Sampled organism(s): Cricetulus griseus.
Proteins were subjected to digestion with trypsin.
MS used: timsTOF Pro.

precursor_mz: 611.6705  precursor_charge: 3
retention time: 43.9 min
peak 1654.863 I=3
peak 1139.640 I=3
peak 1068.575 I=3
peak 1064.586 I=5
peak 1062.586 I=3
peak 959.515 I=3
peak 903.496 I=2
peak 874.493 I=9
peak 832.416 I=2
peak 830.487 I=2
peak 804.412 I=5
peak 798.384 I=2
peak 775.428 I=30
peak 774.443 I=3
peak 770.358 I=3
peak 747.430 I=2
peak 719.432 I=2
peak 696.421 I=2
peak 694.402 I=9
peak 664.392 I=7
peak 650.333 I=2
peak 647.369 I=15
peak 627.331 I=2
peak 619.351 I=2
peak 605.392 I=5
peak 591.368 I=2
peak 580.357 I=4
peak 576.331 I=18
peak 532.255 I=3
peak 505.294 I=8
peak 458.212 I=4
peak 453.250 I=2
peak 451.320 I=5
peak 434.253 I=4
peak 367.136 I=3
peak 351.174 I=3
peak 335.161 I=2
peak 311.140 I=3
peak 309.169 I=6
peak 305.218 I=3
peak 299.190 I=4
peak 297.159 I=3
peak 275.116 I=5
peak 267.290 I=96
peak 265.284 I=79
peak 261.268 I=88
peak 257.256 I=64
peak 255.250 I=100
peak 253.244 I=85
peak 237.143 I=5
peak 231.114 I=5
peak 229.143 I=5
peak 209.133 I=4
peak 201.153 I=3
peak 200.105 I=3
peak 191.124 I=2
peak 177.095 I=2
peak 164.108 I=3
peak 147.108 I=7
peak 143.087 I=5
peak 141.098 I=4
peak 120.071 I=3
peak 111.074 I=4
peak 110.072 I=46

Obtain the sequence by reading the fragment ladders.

Since the precursor at m/z 611.6705 has charge 3+, its neutral mass is 1831.990 Da.

y ladder from the C-terminus, baseline water + proton = 19.018:
y1 451.320: +432.302 = K(+304.21)
y2 580.357: +129.037 = E
y3 694.402: +114.045 = N
y5 959.515: +265.113 = perhaps H + Q (order unknown)
From the last y ion to the intact peptide (MH+): 873.48 = a stretch of undetermined residues

b ions read from the N-terminal end; the starting point is a proton (1.007):
b1 434.253: +433.246 = E with the terminal +304.21
b2 505.294: +71.041 = A
b3 576.331: +71.037 = A
b4 647.369: +71.038 = A
b5 775.428: +128.059 = Q
b6 874.493: +99.065 = V

Together the steps give (+304.21)-EAAAQV<265.113>NEK(+304.21), with each open stretch written as its mass.

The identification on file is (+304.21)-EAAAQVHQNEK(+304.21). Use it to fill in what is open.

- HQ: calculated 265.117, observed 265.113
The peptide's calculated mass is 1832.004 Da.

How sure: 90%
Peak assignments: 451.320 [y1+], 580.357 [y2+], 694.402 [y3+], 959.515 [y5+], 434.253 [b1+], 505.294 [b2+], 576.331 [b3+], 647.369 [b4+], 775.428 [b5+], 874.493 [b6+], 627.331 [b9++], 747.430 [a5+], 110.072 [immonium H], 111.074 [immonium H 13C]